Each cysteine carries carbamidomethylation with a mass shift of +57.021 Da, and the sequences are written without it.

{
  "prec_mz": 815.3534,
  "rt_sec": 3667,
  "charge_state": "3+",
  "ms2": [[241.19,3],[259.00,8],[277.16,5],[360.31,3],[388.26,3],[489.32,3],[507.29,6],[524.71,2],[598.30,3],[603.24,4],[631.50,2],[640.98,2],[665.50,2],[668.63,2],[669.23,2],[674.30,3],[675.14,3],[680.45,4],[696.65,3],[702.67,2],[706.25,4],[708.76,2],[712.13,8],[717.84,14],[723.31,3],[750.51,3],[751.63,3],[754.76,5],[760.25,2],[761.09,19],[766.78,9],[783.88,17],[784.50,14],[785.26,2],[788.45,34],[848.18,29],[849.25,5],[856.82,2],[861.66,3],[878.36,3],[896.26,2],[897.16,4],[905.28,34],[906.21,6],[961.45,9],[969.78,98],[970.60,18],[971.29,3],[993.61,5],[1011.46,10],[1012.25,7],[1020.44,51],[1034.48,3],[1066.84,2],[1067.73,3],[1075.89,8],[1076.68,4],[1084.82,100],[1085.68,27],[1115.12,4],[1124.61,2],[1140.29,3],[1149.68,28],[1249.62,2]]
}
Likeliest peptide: SQLSKCMSAMASQRQNETEEE (prob. 99%)
Calculated mass: 2443.0414 Da | Mass error: -1.2 ppm | Bond coverage: 12 of 20 | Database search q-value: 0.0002 | Protein match: Heat shock protein sti1 homolog (sti1, Q9USI5) | Stretches of unproven order: S1-Q2, L3-A9, S12-Q13
Explained peaks: [(1084.82, "b19++"), (969.78, "b17++"), (1020.44, "b18++"), (905.28, "b16++"), (848.18, "b15++"), (783.88, "b14++"), (766.78, "b20+++"), (507.29, "y4"), (993.61, "b9"), (277.16, "y2"), (1115.12, "y19++"), (750.51, "y6"), (878.36, "y7"), (489.32, "y4-H2O"), (1034.48, "y8"), (1249.62, "y10"), (1124.61, "b10")]

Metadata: The sample analysed here came from Schizosaccharomyces pombe OY26. Recorded for this sample: strain: oy26; material: whole cell lysate; extract: in-gel digest with GluC. The peptides result from digestion with Glu-C. Acquisition: CID on LTQ Orbitrap Elite. Fragments were measured at unit resolution, so match them within 0.5 m/z.